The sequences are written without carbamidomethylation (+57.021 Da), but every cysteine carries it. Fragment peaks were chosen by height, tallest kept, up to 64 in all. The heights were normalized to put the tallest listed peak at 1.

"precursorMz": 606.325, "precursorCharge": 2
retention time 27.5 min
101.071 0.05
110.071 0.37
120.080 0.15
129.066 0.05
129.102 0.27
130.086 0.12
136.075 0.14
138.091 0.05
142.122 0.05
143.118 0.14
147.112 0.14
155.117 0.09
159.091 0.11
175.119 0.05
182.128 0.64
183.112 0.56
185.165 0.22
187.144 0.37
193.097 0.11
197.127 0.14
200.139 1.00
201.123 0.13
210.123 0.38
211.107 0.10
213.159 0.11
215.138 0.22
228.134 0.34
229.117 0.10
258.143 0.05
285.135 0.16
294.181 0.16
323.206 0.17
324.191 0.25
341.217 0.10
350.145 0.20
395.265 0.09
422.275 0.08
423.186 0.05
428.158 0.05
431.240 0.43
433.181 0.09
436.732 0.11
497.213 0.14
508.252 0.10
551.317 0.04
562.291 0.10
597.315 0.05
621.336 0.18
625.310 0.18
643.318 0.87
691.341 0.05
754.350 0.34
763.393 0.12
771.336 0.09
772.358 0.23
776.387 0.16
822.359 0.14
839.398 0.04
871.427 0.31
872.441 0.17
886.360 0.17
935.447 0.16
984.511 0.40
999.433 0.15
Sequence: QVLVEPDHFK
Posterior probability: 99%
Modified residues: none | Chemical formula: C56H86N14O16 | Calculated mass: 1210.6346 Da | Cleavages seen: 7 of 9 | Source protein: Galectin-3 (LGALS3, P17931) | Residues: 201-210 | Taxon: Homo sapiens | Observed mass: 1210.635 Da | Order not fixed by the main ion series: Q1-V2, P6-D7
Identified fragments:
101.071 0.05 <a1>
110.071 0.37 <immonium H>
120.080 0.15 <immonium F>
129.066 0.05 <unassigned>
129.102 0.27 <y1-18>
130.086 0.12 <y1-17>
136.075 0.14 <unassigned>
138.091 0.05 <unassigned>
142.122 0.05 <unassigned>
143.118 0.14 <unassigned>
147.112 0.14 <y1>
155.117 0.09 <unassigned>
159.091 0.11 <unassigned>
175.119 0.05 <unassigned>
182.128 0.64 <unassigned>
183.112 0.56 <unassigned>
185.165 0.22 <internal-VL-28>
187.144 0.37 <unassigned>
193.097 0.11 <unassigned>
197.127 0.14 <unassigned>
200.139 1.00 <a2>
201.123 0.13 <internal-VE-28>
210.123 0.38 <b2-18>
211.107 0.10 <b2-17>
213.159 0.11 <internal-VL>
215.138 0.22 <unassigned>
228.134 0.34 <b2>
229.117 0.10 <internal-VE>
258.143 0.05 <unassigned>
285.135 0.16 <internal-HF>
294.181 0.16 <y2>
323.206 0.17 <b3-18>
324.191 0.25 <b3-17>
341.217 0.10 <b3>
350.145 0.20 <internal-PDH>
395.265 0.09 <unassigned>
422.275 0.08 <b4-18>
423.186 0.05 <unassigned>
428.158 0.05 <unassigned>
431.240 0.43 <y3>
433.181 0.09 <unassigned>
436.732 0.11 <unassigned>
497.213 0.14 <internal-PDHF>
508.252 0.10 <unassigned>
551.317 0.04 <b5-18>
562.291 0.10 <unassigned>
597.315 0.05 <precursor-18^2+>
621.336 0.18 <unassigned>
625.310 0.18 <y5-18>
643.318 0.87 <y5>
691.341 0.05 <unassigned>
754.350 0.34 <y6-18>
763.393 0.12 <b7-18>
771.336 0.09 <unassigned>
772.358 0.23 <y6>
776.387 0.16 <unassigned>
822.359 0.14 <unassigned>
839.398 0.04 <unassigned>
871.427 0.31 <y7>
872.441 0.17 <unassigned>
886.360 0.17 <unassigned>
935.447 0.16 <unassigned>
984.511 0.40 <y8>
999.433 0.15 <unassigned>

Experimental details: The material is from Homo sapiens. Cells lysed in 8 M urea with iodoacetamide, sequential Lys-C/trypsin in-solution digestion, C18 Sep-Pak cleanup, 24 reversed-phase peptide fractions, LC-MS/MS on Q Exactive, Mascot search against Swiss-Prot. Sample conditions: run type: fraction series; strain: HCCLM3; material: cells; health: hepatocellular carcinoma; method: Q Exactive, data-dependent LC-MS/MS. Fragmented using HCD.